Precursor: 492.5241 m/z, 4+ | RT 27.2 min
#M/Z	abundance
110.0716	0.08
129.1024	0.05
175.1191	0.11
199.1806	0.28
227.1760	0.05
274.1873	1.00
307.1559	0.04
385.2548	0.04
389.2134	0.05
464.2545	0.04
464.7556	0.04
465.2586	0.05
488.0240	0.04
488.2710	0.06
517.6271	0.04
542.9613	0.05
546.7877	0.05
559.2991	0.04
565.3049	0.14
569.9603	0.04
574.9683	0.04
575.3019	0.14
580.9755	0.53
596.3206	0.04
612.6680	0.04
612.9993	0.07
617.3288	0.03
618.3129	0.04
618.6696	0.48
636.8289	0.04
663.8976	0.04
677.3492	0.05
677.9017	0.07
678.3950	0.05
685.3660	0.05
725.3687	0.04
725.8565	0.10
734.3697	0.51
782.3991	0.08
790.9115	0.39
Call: LLNTRHNVRLHSHDVR [0.99]
PTMs: none | Chemical formula: C83H139N33O23 | Source protein: Stromal cell-derived factor 2 (SDF2, Q99470) | Species: Homo sapiens | Neutral mass: 1966.067 Da
Ion assignments:
  110.0716 imm H
  175.1191 y1
  199.1806 a2
  227.1760 b2
  274.1873 y2
  307.1559 y5++
  389.2134 y3
  464.2545 y15++++
  488.0240 precursor-H2O++++
  488.2710 precursor-NH3++++
  542.9613 y13+++
  565.3049 b14+++
  580.9755 y14+++
  618.6696 y15+++
  685.3660 y11++

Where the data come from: The biological source of the sample is Homo sapiens. Cleavage enzyme: trypsin. The fragments were produced by HCD.